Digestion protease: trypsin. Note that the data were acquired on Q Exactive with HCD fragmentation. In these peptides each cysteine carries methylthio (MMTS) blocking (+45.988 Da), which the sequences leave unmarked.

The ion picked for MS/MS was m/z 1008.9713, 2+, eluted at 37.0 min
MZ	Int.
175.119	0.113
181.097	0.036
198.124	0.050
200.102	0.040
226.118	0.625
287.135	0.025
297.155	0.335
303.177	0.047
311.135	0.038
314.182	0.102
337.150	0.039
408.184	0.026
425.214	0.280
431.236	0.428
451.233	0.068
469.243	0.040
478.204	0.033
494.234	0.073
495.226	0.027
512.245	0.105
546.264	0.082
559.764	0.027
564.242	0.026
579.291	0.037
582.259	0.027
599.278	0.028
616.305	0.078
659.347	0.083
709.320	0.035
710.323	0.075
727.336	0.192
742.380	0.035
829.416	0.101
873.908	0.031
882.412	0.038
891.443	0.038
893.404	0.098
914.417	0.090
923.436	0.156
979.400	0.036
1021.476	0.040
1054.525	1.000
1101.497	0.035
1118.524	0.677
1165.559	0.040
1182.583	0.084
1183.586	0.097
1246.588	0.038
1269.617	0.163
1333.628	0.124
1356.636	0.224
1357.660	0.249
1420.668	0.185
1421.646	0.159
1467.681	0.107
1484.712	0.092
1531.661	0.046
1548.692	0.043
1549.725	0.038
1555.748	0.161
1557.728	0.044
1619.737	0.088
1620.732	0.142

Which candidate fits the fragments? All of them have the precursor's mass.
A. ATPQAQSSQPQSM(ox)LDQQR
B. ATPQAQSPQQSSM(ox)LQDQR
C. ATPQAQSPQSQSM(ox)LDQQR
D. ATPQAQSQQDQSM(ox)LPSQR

ATPQAQSSQPQSM(ox)LDQQR, labeled A. The counts of b and y ions that match are 15 for A, 10 for B, 12 for C and 7 for D.

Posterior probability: 99%
Peak identities: y1 175.119, int(AQS) 287.135, int(PQA) 297.155, y2 303.177, int(PQAQ) 425.214, y3 431.236, b5-H2O 451.233, b5 469.243, int(PQAQS) 512.245, y4 546.264, y9(2+) 559.764, b6-H2O 579.291, int(PQAQSS) 599.278, y5 659.347, y6-CH4SO 742.380, y7-CH4SO 829.416, b9-NH3 882.412, y7 893.404, y16-NH3(2+) 914.417, y8 1021.476, y9-CH4SO 1054.525, y9-NH3 1101.497, y9 1118.524, y10-CH4SO 1182.583, y10-CH4SO M+1 1183.586, y10 1246.588, y11-CH4SO 1269.617, y11 1333.628, y12 1420.668, y13-CH4SO 1484.712, y13-NH3 1531.661, y13 1548.692, y14-CH4SO 1555.748, y14 1619.737, y14 M+1 1620.732